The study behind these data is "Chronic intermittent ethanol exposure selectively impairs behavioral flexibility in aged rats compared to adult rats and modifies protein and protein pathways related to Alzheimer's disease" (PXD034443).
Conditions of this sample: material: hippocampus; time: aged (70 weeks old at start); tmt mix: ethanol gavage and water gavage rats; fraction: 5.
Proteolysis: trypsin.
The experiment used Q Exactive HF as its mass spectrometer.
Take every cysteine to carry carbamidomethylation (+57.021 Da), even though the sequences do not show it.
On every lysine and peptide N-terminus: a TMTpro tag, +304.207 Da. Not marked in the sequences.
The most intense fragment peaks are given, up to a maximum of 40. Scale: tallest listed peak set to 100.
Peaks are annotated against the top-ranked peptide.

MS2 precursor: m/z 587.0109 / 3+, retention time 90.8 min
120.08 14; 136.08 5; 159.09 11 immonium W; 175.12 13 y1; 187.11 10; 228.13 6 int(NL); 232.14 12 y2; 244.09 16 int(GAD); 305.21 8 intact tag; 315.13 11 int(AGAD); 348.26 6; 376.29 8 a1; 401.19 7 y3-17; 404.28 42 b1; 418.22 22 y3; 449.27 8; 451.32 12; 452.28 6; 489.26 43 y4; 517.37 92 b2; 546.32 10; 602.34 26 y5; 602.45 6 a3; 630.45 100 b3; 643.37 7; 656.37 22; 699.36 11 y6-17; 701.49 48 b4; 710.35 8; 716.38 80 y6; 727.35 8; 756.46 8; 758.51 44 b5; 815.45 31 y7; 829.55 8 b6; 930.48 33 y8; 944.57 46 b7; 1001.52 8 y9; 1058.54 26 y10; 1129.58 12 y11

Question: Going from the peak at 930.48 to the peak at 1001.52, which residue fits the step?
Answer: Difference 71.04, in line with alanine (A) (residue mass 71.04).

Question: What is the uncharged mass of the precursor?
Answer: 1758.011 Da; that is (m/z − 1.00728) times 3.

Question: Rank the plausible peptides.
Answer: {"VLLAGADVNLAWGR": "99%"}

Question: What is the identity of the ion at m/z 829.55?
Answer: m/z 829.55: b6, the first 6 residues (VLLAGA), charge 1+.

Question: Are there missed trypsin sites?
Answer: None.

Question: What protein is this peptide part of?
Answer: ATP-binding cassette sub-family F member 3 (Abcf3, Q66H39), residues 191 to 204.